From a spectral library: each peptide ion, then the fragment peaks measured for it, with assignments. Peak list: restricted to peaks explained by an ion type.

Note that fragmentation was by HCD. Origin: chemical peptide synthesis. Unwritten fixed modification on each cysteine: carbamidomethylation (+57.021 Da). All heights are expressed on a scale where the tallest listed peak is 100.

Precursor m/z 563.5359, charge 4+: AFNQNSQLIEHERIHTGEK
191.118=100.00 (a2);
678.347=83.59 (y17 3+);
731.392=59.08 (y12 2+);
120.081=57.94 (imm(F));
895.961=50.23 (y15 2+);
674.853=42.29 (y11 2+);
618.309=36.83 (y10 2+);
219.113=28.33 (b2);
559.276=27.27 (precursor-NH3 4+);
597.643=26.45 (y15 3+);
838.942=24.92 (y14 2+);
243.108=24.18 (int. NQ);
559.529=23.09 (precursor-NH3 4+ isotope);
640.330=22.06 (b16 3+);
545.777=21.75 (y18 4+);
795.424=20.47 (y13 2+);
546.024=17.65 (y18 4+ isotope);
129.102=17.30 (y1-H2O);
553.790=16.27 (y9 2+)
ID confidence: almost certain

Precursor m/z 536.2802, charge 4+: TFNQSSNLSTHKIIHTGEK
221.129=100.00 (a2);
826.442=67.65 (y15 2+);
632.000=32.63 (y17 3+);
625.849=32.53 (y11 2+);
532.013=31.45 (precursor-NH3 4+);
120.081=25.32 (imm(F));
129.103=24.27 (y1-H2O);
249.123=23.98 (b2);
782.923=22.20 (y14 2+);
739.411=21.59 (y13 2+);
682.384=16.54 (y12 2+);
243.109=15.06 (int. NQ);
147.113=12.28 (y1);
522.277=12.24 (y14 3+);
593.982=11.54 (y16 3+);
434.223=10.34 (y4);
551.297=10.31 (y15 3+)
ID confidence: almost certain

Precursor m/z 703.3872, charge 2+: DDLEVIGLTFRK
721.435=100.00 (y6);
834.519=87.60 (y7);
473.187=62.74 (b4);
933.587=46.51 (y8);
344.145=43.14 (b3);
1062.629=24.56 (y9);
572.256=22.46 (b5);
243.134=20.98 (int. LE);
231.061=16.26 (b2);
551.329=16.19 (y4);
664.413=11.77 (y5);
316.150=11.20 (a3);
588.362=8.28 (y10 2+);
445.192=8.03 (a4);
342.202=8.02 (int. LEV);
455.176=6.34 (b4-H2O);
358.160=5.60 (int. DLE);
467.297=5.18 (y8 2+);
229.118=5.12 (int. DL);
531.819=4.90 (y9 2+);
450.281=4.72 (y3);
544.260=4.64 (a5);
201.123=4.43 (int. DL-CO);
817.496=4.04 (y7-NH3);
554.246=3.65 (b5-H2O);
417.763=3.62 (y7 2+);
326.134=3.15 (b3-H2O);
916.555=3.05 (y8-NH3);
203.066=2.59 (a2);
522.814=2.50 (y9-H2O 2+);
303.214=2.42 (y2);
457.230=2.38 (int. DLEV)
ID confidence: almost certain